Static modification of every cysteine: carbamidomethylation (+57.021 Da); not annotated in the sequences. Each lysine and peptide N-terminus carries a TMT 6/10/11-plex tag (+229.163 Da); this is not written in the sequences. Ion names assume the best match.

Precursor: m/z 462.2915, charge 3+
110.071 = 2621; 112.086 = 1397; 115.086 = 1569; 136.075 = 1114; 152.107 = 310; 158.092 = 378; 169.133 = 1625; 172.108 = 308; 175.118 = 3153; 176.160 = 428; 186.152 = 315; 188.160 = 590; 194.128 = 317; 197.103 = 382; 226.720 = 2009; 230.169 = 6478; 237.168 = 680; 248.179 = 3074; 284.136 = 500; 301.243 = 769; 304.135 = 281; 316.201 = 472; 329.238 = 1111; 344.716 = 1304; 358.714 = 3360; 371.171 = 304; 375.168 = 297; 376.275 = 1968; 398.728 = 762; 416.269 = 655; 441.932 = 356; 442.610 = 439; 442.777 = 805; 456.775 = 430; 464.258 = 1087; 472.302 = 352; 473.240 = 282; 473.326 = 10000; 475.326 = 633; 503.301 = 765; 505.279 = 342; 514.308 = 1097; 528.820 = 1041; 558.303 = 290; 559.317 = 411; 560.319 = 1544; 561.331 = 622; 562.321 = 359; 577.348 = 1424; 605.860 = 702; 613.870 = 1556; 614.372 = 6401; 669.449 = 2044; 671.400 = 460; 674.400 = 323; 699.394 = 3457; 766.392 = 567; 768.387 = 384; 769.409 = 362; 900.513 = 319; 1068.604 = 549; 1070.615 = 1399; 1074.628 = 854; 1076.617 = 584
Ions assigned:
112.086: R-NH3 immonium
230.169: tag ion
237.168: y2(2+)
301.243: a1
329.238: b1
358.714: b5(2+)
376.275: y1
398.728: b6-NH3(2+)
416.269: b2
456.775: b7(2+)
473.326: y2
503.301: b3
528.820: y8(2+)
560.319: b4
561.331: b4 iso1
669.449: y4
699.394: b5-NH3
First choice: VSSGRPVPK
Probability correct: 99%
Runners-up: -
Precursor error: -5.6 ppm; Intensity explained: 46%; Bonds covered: 7 of 8; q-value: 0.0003; Source protein: (thale cress) hypothetical protein (At2g36835, A0A178VTC0); Position in protein: 17-25; Observed mass: 1383.853 Da

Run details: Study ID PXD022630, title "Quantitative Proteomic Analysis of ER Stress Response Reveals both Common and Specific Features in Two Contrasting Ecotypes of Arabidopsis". Organism: Arabidopsis thaliana. The sample: material: whole seedlings. Enzyme: trypsin. Fragment spectra were generated by HCD and measured on Q Exactive.